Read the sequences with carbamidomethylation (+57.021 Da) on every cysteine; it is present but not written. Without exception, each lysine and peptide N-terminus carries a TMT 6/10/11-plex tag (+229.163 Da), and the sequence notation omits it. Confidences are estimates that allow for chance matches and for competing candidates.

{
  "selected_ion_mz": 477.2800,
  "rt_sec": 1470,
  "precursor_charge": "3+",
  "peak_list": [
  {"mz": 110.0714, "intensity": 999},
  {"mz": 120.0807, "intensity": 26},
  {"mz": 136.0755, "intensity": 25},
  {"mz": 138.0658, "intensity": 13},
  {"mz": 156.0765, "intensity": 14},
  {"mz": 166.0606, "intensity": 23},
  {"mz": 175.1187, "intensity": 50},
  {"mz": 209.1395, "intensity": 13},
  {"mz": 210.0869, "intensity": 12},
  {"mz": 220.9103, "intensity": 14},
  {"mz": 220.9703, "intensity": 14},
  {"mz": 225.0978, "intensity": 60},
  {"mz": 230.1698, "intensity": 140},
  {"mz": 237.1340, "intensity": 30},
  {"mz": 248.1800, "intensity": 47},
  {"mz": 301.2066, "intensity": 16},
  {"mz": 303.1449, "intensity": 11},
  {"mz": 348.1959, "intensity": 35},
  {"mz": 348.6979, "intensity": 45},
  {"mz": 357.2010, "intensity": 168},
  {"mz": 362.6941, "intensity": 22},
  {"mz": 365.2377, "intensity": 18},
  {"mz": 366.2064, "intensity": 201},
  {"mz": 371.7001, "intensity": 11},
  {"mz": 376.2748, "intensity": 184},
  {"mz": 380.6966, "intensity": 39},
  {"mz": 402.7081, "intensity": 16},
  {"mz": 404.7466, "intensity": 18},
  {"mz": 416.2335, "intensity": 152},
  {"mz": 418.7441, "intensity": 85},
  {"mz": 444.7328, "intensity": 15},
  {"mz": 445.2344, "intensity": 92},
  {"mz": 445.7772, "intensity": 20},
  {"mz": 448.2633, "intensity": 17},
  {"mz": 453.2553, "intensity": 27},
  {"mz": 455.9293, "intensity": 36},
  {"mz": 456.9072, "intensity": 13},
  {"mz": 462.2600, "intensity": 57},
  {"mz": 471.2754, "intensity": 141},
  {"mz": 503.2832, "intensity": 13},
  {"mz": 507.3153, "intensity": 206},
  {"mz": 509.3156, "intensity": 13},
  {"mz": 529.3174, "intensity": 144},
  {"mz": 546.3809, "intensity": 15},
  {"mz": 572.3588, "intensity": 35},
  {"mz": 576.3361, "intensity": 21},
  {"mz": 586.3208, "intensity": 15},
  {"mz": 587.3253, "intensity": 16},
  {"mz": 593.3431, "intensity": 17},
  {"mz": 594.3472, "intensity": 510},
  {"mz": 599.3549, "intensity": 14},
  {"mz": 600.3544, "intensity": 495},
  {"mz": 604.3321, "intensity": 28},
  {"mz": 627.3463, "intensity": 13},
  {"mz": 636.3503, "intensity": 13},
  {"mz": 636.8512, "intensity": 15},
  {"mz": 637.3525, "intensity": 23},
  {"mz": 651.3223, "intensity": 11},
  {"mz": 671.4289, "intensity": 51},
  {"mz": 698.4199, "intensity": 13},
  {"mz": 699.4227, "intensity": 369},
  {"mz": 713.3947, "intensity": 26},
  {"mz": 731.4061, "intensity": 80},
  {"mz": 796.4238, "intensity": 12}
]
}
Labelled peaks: 110.0714 [imm. H], 209.1395 [VH-CO internal], 225.0978 [HS internal], 230.1698 [cleaved tag], 237.1340 [VH internal], 301.2066 [b1], 357.2010 [y4-H2O²⁺], 366.2064 [y4²⁺], 376.2748 [y1], 416.2335 [b2], 418.7441 [b6²⁺], 453.2553 [b7-H2O²⁺], 462.2600 [b7²⁺], 471.2754 [p-H2O³⁺], 507.3153 [y2], 529.3174 [b3], 572.3588 [a4], 576.3361 [y3-H2O], 594.3472 [y3], 600.3544 [b4], 671.4289 [a5], 699.4227 [b5], 713.3947 [y4-H2O], 731.4061 [y4]
Candidates, best first: {"ADLAVHSMK": 0.99}
Mods: only the fixed ones
Theoretical neutral mass: 1428.8165 Da
Explained intensity: 83%
Protein match: Porphobilinogen deaminase (hemC, A0A6P1ZGP4)

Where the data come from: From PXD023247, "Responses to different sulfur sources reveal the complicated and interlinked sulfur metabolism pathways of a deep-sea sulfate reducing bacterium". Species sampled: Oceanidesulfovibrio marinus. Digestion was done with trypsin. Mass spectrometer: Q Exactive Plus. Fragmentation method: HCD.